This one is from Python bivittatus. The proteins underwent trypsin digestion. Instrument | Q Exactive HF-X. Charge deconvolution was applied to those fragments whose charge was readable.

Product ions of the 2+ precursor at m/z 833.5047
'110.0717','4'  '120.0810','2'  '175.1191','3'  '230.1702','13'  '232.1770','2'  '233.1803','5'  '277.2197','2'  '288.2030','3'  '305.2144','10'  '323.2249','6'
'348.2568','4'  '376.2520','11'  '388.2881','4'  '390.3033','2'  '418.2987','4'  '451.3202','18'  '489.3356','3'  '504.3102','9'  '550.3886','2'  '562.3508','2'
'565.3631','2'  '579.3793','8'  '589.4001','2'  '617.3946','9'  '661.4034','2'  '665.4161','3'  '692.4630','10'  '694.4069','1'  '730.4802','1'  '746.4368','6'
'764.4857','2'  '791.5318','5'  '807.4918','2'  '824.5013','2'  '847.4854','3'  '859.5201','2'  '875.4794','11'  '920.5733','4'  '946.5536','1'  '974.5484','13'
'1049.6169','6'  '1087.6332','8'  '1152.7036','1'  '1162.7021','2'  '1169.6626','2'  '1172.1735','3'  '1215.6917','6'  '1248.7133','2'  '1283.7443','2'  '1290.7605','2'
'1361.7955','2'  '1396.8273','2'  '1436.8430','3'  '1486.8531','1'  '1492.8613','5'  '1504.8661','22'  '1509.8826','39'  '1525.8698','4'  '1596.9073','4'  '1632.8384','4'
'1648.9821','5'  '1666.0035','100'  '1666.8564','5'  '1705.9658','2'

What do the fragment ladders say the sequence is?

The precursor sits at m/z 833.5047 with charge 2+, so the neutral mass is 1664.995 Da.

The y-ion series, read from the C-terminus, with a start of 19.018 (water plus a proton):
y1 451.3202: +432.3024 = K(+304.21)
y2 579.3793: +128.0591 = Q
y3 692.4630: +113.0837 = L/I
y4 791.5318: +99.0688 = V
y5 920.5733: +129.0415 = E
y6 1049.6169: +129.0436 = E
y7 1162.7021: +113.0852 = L/I
y8 1290.7605: +128.0584 = Q
From the last y ion to the intact peptide (MH+): 375.24 = A with the terminal +304.21

For the b series, read from the N-terminus and start from a proton (1.007):
b1 376.2520: +375.2447 = A with the terminal +304.21
b2 504.3102: +128.0582 = Q
b3 617.3946: +113.0844 = L/I
b4 746.4368: +129.0422 = E
b5 875.4794: +129.0426 = E
b6 974.5484: +99.0690 = V
b7 1087.6332: +113.0848 = L/I
b8 1215.6917: +128.0585 = Q
MH+ minus water minus the last b ion: 432.30 = K(+304.21)

The sequence assigned to this spectrum is [TMTpro]-AQIEEVLQK[TMTpro], and its computed mass is 1664.996 Da. The masses do not tell L from I, so that choice is not read from the ladders.

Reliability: 99%
Ion assignments: 305.21: whole tag; 348.26: a1; 376.25: b1; 451.32: y1; 504.31: b2; 562.35: y2-NH3; 579.38: y2; 589.40: a3; 617.39: b3; 692.46: y3; 746.44: b4; 791.53: y4; 824.50: parent-H2O(2+); 847.49: a5; 875.48: b5; 920.57: y5; 946.55: a6; 974.55: b6; 1049.62: y6; 1087.63: b7; 1162.70: y7; 1215.69: b8; 1290.76: y8; 1666.00: parent